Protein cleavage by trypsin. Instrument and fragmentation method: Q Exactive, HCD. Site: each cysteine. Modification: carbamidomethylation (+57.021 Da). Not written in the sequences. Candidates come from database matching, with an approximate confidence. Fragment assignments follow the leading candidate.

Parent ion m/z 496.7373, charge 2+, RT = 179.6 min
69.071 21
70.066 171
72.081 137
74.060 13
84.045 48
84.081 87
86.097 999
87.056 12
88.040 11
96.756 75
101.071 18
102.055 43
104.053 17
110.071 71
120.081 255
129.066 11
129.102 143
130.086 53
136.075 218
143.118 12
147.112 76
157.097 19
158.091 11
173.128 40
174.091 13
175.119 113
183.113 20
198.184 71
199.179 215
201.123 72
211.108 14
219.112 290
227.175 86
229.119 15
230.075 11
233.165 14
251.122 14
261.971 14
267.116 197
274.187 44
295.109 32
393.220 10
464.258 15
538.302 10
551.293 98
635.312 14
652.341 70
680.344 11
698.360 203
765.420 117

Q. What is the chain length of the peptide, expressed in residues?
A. 8 residues long.

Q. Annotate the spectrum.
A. 175.119 [y1]; 393.220 [y3]; 464.258 [y4]; 551.293 [y5]; 698.360 [y6]; 295.109 [b2]; 158.091 [y1-NH3]; 680.344 [y6-H2O]; 267.116 [a2]; 104.053 [immonium M]; 120.081 [immonium F]; 136.075 [immonium Y]

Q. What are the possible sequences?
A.
1. YMFSAAFR, 0.99

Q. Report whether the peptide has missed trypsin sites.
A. None.